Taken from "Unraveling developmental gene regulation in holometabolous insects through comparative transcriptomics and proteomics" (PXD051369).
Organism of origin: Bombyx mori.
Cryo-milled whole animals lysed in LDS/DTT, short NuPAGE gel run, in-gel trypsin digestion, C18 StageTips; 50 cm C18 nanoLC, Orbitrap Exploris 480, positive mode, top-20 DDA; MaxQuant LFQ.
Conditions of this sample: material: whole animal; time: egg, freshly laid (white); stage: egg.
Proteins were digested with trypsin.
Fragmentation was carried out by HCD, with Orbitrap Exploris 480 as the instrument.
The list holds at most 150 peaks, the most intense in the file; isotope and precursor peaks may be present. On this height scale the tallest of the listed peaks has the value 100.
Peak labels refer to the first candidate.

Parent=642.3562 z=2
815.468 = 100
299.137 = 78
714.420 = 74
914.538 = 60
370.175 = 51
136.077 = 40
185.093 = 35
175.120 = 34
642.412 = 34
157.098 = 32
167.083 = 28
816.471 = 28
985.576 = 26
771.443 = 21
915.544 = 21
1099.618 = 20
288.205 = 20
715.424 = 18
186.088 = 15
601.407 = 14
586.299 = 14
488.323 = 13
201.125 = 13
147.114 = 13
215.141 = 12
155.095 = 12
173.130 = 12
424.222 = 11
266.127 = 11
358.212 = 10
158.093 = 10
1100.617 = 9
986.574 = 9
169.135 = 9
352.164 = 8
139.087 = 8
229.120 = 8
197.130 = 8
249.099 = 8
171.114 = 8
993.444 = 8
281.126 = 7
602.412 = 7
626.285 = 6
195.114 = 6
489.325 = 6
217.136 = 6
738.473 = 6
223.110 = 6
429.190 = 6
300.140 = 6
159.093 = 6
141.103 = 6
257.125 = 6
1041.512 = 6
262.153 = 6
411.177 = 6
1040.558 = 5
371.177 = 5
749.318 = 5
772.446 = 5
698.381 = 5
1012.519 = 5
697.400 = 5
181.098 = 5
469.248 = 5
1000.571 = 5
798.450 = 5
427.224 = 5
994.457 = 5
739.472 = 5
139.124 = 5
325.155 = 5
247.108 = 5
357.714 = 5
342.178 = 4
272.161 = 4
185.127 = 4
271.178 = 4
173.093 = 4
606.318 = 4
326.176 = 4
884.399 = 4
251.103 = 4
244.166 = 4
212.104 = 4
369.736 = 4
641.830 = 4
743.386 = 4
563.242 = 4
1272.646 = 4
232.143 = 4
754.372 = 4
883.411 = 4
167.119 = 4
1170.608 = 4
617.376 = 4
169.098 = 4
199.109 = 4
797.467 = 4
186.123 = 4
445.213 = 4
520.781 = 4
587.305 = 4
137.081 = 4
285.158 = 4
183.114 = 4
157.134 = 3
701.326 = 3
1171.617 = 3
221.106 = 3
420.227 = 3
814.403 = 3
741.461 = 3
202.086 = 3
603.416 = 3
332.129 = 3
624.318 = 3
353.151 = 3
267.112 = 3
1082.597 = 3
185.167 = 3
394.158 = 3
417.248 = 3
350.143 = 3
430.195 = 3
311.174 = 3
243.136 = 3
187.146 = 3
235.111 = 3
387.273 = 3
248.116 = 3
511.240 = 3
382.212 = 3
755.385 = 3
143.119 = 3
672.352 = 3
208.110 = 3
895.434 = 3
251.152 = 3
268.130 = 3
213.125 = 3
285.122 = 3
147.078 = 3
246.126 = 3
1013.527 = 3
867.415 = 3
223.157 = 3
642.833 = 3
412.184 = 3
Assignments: 175.120 -> y1 +R; 288.205 -> y2 +L; 417.248 -> y3 +E; 714.420 -> y6 +PTV; 357.714 -> y6^2+; 815.468 -> y7 +T; 914.538 -> y8 +V; 985.576 -> y9 +A; 1099.618 -> y10 +N; 185.093 -> b2 +(ac)-AA; 299.137 -> b3 +N; 370.175 -> b4 +A; 469.248 -> b5 +V; 158.093 -> y1-NH3; 271.178 -> y2-NH3; 697.400 -> y6-NH3; 798.450 -> y7-NH3; 1082.597 -> y10-NH3; 167.083 -> b2-H2O; 281.126 -> b3-H2O; 352.164 -> b4-H2O; 353.151 -> b4-NH3; 157.098 -> a2; 342.178 -> a4; 143.119 -> int AV-CO; 171.114 -> int AV; 173.130 -> int VT-CO; 181.098 -> int TP-H2O; 183.114 -> int VT-H2O; 186.088 -> int AN; 199.109 -> int TP; 201.125 -> int VT; 215.141 -> int EL-CO; 229.120 -> int VE; 243.136 -> int EL; 257.125 -> int ANA; 272.161 -> int AVT; 285.158 -> int NAV; 427.224 -> int PTVE; 300.140 -> b3 M+1; 371.177 -> b4 M+1; 715.424 -> y6 M+1; 816.471 -> y7 M+1; 915.544 -> y8 M+1; 986.574 -> y9 M+1; 1100.617 -> y10 M+1
First choice: (ac)-AANAVTPTVELR (85%)
Mods: acetylation on the N-terminus | Bond coverage: 8 of 11 | Measured neutral mass: 1282.698 Da